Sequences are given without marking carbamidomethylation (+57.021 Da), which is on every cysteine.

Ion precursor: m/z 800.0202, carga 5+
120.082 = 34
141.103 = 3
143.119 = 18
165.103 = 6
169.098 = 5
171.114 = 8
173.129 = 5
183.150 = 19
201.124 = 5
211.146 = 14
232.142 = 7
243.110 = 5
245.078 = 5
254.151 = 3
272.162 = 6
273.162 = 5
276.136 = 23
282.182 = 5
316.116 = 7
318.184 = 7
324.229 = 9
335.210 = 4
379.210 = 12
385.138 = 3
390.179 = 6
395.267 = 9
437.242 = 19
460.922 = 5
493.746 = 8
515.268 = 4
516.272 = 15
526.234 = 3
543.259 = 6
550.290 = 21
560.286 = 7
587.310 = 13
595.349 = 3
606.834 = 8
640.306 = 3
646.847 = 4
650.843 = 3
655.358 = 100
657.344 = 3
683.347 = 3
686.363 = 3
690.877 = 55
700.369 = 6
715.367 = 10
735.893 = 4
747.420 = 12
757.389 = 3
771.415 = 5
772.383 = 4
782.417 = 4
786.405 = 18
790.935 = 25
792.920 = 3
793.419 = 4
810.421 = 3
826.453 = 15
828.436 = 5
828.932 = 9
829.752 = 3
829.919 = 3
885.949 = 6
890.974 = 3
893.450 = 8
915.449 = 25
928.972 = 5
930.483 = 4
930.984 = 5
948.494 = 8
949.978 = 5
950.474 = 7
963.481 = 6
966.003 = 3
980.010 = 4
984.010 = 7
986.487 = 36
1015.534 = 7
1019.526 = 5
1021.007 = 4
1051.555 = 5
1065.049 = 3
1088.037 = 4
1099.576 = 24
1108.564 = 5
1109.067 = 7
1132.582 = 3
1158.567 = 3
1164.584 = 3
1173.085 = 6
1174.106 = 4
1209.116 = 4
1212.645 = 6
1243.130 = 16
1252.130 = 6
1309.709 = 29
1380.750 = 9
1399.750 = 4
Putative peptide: GLFQNPAVQFHSKELYVAADEASIAPILAEAQAHFGR
Estimated confidence: 0.99
Backbone bonds with an ion: 24 of 36; Species: Homo sapiens; Observed mass: 3995.065 Da; Residues whose order the peaks leave open: G1-L2, Q4-N5, A7-Y16, G36-R37
Annotated peaks: 232.142 -> y2, 379.210 -> y3, 516.272 -> y4, 587.310 -> y5, 715.367 -> y6, 786.405 -> y7, 915.449 -> y8, 986.487 -> y9, 493.746 -> y9++, 1099.576 -> y10, 550.290 -> y10++, 1212.645 -> y11, 606.834 -> y11++, 1309.709 -> y12, 655.358 -> y12++, 437.242 -> y12+++, 1380.750 -> y13, 690.877 -> y13++, 460.922 -> y13+++, 747.420 -> y14++, 790.935 -> y15++, 826.453 -> y16++, 890.974 -> y17++, 948.494 -> y18++, 984.010 -> y19++, 1019.526 -> y20++, 171.114 -> b2, 318.184 -> b3, 560.286 -> b5, 657.344 -> b6, 930.483 -> b16++, 980.010 -> b17++, 1015.534 -> b18++, 1108.564 -> b20++, 1173.085 -> b21++, 1252.130 -> b23++, 646.847 -> y12-NH3++, 782.417 -> y15-NH3++, 543.259 -> b5-NH3, 640.306 -> b6-NH3, 810.421 -> b8-NH3, 1164.584 -> b21-NH3++, 1243.130 -> b23-H2O++, 143.119 -> a2, 141.103 -> int(PA-CO), 169.098 -> int(PA), 173.129 -> int(SI-CO), 183.150 -> int(PI-CO), 201.124 -> int(SI), 211.146 -> int(PI), 243.110 -> int(QN), 245.078 -> int(DE), 254.151 -> int(ASI-H2O), 272.162 -> int(ASI), 276.136 -> int(FQ), 282.182 -> int(IAP), 316.116 -> int(ADE), 324.229 -> int(PIL), 390.179 -> int(FQN), 395.267 -> int(IAPI), 595.349 -> int(PILAEA), 120.082 -> imm F, 930.984 -> b16++ iso1, 1109.067 -> b20++ iso1

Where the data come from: The sample comes from Homo sapiens. Digested with trypsin. Tandem mass spectra were obtained by HCD.